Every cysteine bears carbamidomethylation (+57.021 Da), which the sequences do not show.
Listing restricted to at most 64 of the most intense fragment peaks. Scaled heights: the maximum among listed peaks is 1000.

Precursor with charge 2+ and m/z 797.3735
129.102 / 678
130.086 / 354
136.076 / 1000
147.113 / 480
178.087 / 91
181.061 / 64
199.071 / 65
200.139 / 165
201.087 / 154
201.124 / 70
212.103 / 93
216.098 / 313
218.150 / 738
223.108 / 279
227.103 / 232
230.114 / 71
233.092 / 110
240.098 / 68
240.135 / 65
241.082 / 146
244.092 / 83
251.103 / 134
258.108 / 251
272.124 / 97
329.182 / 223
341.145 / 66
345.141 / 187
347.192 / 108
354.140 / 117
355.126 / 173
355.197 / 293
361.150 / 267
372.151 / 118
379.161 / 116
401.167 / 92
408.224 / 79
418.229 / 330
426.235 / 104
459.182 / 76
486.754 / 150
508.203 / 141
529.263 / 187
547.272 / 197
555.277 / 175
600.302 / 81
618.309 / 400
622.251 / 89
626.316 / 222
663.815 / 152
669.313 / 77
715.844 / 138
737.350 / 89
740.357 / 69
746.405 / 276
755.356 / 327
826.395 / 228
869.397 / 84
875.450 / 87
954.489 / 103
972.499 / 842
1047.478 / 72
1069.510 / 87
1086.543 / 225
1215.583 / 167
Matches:
1. YSQENPEKAEAEAK (0.99)
Formula: C67H104N18O27; Calculated mass: 1592.7318 Da; Mass error: +0.4 ppm; Protein: Arginine--tRNA ligase (argS, Q73P28); Observed mass: 1592.732 Da; Order taken from the database: none
Identified fragments: 129.102 = y1-H2O | 130.086 = y1-NH3 | 136.076 = imm. Y | 147.113 = y1 | 200.139 = y2-H2O | 201.087 = internal AE | 201.124 = y2-NH3 | 212.103 = internal NP | 216.098 = internal SQ | 218.150 = y2 | 223.108 = a2 | 227.103 = internal PE | 230.114 = internal QE-CO | 233.092 = b2-H2O | 240.098 = internal QE-H2O | 244.092 = internal EN | 251.103 = b2 | 258.108 = internal QE | 272.124 = internal AEA | 329.182 = y3-H2O | 341.145 = internal ENP | 345.141 = internal SQE | 347.192 = y3 | 354.140 = internal QEN-H2O | 355.197 = internal PEK | 361.150 = b3-H2O | 372.151 = internal QEN | 379.161 = b3 | 401.167 = internal AEAE | 418.229 = y4 | 426.235 = internal PEKA | 459.182 = internal SQEN | 486.754 = y9++ | 508.203 = b4 | 529.263 = y5-H2O | 547.272 = y5 | 555.277 = internal PEKAE | 600.302 = y6-H2O | 618.309 = y6 | 622.251 = b5 | 626.316 = internal PEKAEA | 663.815 = y12-NH3++ | 715.844 = y13++ | 746.405 = y7 | 875.450 = y8 | 954.489 = y9-H2O | 972.499 = y9 | 1047.478 = b9 | 1069.510 = y10-NH3 | 1086.543 = y10 | 1215.583 = y11

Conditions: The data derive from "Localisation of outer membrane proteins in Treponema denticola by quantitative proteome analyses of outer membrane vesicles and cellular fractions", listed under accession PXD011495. The sample comes from Treponema denticola ATCC 35405. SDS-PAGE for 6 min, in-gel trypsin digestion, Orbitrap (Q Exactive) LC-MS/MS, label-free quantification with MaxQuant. Sample conditions: strain: ATCC 35405. Digest: trypsin. Instrument: Q Exactive.